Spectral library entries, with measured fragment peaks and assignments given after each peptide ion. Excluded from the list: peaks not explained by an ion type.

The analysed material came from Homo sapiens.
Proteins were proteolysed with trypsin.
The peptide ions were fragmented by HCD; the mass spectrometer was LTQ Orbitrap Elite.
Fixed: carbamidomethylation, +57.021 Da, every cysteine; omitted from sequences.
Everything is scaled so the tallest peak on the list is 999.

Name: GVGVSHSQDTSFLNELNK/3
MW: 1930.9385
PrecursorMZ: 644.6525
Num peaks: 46
120.08 280 imm(F)
129.10 999 a(2)
130.09 51 y(1)-17
147.11 88 y(1)
157.10 153 b(2)
197.10 23 internal SH-28
200.14 13 internal LN-28
214.12 39 b(3)
225.10 76 internal SH
228.13 17 internal LN
243.14 17 y(4)-18^2
244.09 59 internal QD
244.13 34 y(2)-17
261.16 164 y(2)
357.17 60 internal LNE
374.24 95 y(3)
381.19 47 internal GVSH
485.27 17 y(4)-18
503.28 47 y(4)
519.24 12 b(11)-18^2
537.28 15 b(6)
600.30 43 y(5)-17
617.33 197 y(5)
730.41 153 y(6)
752.37 19 b(8)
766.88 28 y(13)^2
801.88 15 y(14)-17^2
810.38 30 y(14)^2
867.38 43 b(9)
877.48 75 y(7)
879.44 21 y(16)-18^2
879.92 27 y(16)-17^2
888.44 70 y(16)^2
950.43 19 b(10)-18
964.51 62 y(8)
968.44 16 b(10)
1037.46 48 b(11)-18
1055.47 27 b(11)
1065.55 31 y(9)
1180.57 22 y(10)
1184.51 13 b(12)-18
1202.54 21 b(12)
1291.60 17 y(11)-17
1308.64 18 y(11)
1377.67 17 y(12)-18
1395.69 44 y(12)
How sure: high, 99%

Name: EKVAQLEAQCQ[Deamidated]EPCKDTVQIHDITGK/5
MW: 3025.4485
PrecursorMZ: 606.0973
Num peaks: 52
129.10 898 y(1)-18
130.09 236 y(1)-17
133.04 134 imm(C(cam))
147.11 539 y(1)
187.11 118 y(2)-17
189.09 123 internal DT-28
197.13 144 internal IT-18
200.10 554 internal AQ
204.14 185 y(2)
215.14 190 internal IT
217.08 312 internal DT
229.12 150 internal DI
240.13 270 b(2)-18
243.13 272 internal LE
258.14 257 b(2)
269.65 188 b(5)-18^2
290.08 253 internal CQ[Deamidated]
299.17 170 internal VAQ
305.18 198 y(3)
330.17 243 internal DIT
335.68 154 y(6)^2
386.18 138 internal PCK
401.11 138 internal CQ[Deamidated]E-18
410.24 261 b(4)-18
418.26 261 y(4)
419.12 130 internal CQ[Deamidated]E
447.74 144 y(8)-17^2
456.25 166 y(8)^2
533.29 364 y(5)
537.94 257 y(14)^3
538.29 532 b(5)-18
556.31 418 b(5)
602.26 139 internal PCKDT
651.38 292 b(6)-18
652.37 153 b(6)-17
669.39 308 b(6)
670.35 740 y(6)
677.32 477 y(17)^3
701.33 168 internal PCKDTV
708.32 127 b(12)^2
743.68 425 y(19)^3
757.89 134 y(13)^2
780.43 226 b(7)-18
783.43 401 y(7)
798.43 162 b(7)
806.41 999 y(14)^2
861.93 182 y(15)-18^2
862.41 197 y(15)-17^2
911.50 440 y(8)
926.95 141 y(16)-17^2
1010.58 124 y(9)
1015.47 481 y(17)^2
How sure: fairly high, 95%

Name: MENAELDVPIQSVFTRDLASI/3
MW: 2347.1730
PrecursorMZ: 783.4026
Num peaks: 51
120.08 315 imm(F)
131.08 43 internal AS-28
132.10 434 y(1)
159.08 130 internal AS
183.15 463 internal PI-28
186.09 186 internal NA
187.11 60 internal SV
201.12 98 y(2)-18
211.14 275 internal PI
219.13 819 y(2)
229.12 96 internal LD
233.10 180 a(2)
244.09 43 internal EN
261.09 248 b(2)
290.17 78 y(3)
297.12 47 internal ENA-18
315.13 209 internal ENA
339.20 426 internal PIQ
340.15 51 internal ELD-18
358.16 64 internal ELD
375.13 287 b(3)
418.17 47 a(4)
426.23 107 internal PIQS
428.22 57 internal NAEL
429.20 50 internal AELD
444.17 75 internal ENAE
446.17 239 b(4)
558.18 61 b(5)-17
575.21 249 b(5)
609.82 86 y(11)-18^2
674.38 112 y(6)
688.30 99 b(6)
775.43 280 y(7)
785.31 73 b(7)-18
786.30 73 b(7)-17
803.32 401 b(7)
884.38 81 b(8)-18
885.36 165 b(8)-17
902.39 379 b(8)
922.50 999 y(8)
999.44 76 b(9)
1021.57 239 y(9)
1044.55 173 y(19)^2
1090.59 74 y(10)-18
1108.60 670 y(10)
1218.64 95 y(11)-18
1219.65 134 y(11)-18 13C
1236.66 462 y(11)
1349.76 52 y(12)
1428.80 52 y(13)-18
1446.79 170 y(13)
How sure: high, 99%

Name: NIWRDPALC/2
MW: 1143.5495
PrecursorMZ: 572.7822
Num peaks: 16
133.04 202 imm(C(cam))
159.09 102 imm(W)
179.05 999 y(1)
200.14 585 a(2)
228.13 87 b(2)
292.13 235 y(2)
343.17 56 b(5)^2
570.31 54 b(4)
685.34 181 b(5)
731.34 61 y(6)
825.44 319 a(7)
836.41 62 b(7)-17
853.43 494 b(7)
917.42 777 y(7)
938.52 441 a(8)
966.52 218 b(8)
How sure: high, 98%